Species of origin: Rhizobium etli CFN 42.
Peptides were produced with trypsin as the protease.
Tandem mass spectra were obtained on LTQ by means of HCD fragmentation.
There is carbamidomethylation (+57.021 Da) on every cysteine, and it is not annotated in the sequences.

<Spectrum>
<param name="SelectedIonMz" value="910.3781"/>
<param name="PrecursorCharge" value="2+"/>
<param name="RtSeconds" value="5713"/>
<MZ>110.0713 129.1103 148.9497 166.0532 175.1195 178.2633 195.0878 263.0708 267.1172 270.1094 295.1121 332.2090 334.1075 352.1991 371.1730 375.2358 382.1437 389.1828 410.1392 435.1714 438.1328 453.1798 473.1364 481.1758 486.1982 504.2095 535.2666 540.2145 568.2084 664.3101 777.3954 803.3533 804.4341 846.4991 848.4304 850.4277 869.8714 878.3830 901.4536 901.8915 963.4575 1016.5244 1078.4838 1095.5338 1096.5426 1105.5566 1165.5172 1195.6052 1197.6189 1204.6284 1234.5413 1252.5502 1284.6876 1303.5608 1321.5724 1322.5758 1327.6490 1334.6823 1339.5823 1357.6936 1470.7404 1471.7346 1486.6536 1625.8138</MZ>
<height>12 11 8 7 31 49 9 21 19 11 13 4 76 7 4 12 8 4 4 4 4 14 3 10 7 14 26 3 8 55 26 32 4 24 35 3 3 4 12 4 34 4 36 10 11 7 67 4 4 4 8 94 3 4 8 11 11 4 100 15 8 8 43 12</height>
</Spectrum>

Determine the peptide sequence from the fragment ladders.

From precursor m/z 910.3781 and charge 2+, the neutral mass comes to 1818.742 Da.

y fragments, read from the C-terminus, starting with one water and one proton (19.018):
y1 175.1195: +156.1017 = R
y3 375.2358: +200.1163 = a gap consistent with L/I + S, or T + V
y4 535.2666: +160.0308 = C(+57.02)
y5 664.3101: +129.0435 = E
y6 777.3954: +113.0853 = L/I
y7 848.4304: +71.0350 = A
y8 963.4575: +115.0271 = D
y9 1078.4838: +115.0263 = D
y10 1165.5172: +87.0334 = S
y11 1252.5502: +87.0330 = S
y12 1339.5823: +87.0321 = S
y13 1486.6536: +147.0713 = F
Taking the last y ion from MH+ leaves 333.10 = a gap consistent with M(+15.99) + W

b-ion series, N-terminus onward, starting at 1.007 (a proton):
b ion 334.1075: +333.1002 = a gap consistent with M(+15.99) + W
b ion 481.1758: +147.0683 = F
b ion 568.2084: +87.0326 = S

So far the sequence reads [333.1002]FSSSDDALEC[200.1163]R, with masses in place of the unread parts. Read L as L or I.

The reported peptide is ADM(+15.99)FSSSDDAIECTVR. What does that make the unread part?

- ADM(+15.99): calculated 333.099, observed 333.1002
- TV: calculated 200.116, observed 200.1163
The whole peptide comes to 1818.740 Da, against 1818.742 measured.

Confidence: 99%
Peak assignments: 175.1195 (y1), 263.0708 (internal DM(+15.99)), 267.1172 (internal M(+15.99)F-CO), 270.1094 (b3-CH4SO), 295.1121 (internal M(+15.99)F), 334.1075 (b3), 375.2358 (y3), 382.1437 (internal M(+15.99)FS), 410.1392 (internal DM(+15.99)F), 453.1798 (a4), 481.1758 (b4), 504.2095 (b5-CH4SO), 535.2666 (y4), 540.2145 (a5), 568.2084 (b5), 664.3101 (y5), 777.3954 (y6), 848.4304 (y7), 878.3830 (p-CH4SO++), 963.4575 (y8), 1078.4838 (y9), 1165.5172 (y10), 1234.5413 (y11-H2O), 1252.5502 (y11), 1321.5724 (y12-H2O), 1322.5758 (y12-H2O isotope), 1339.5823 (y12), 1486.6536 (y13)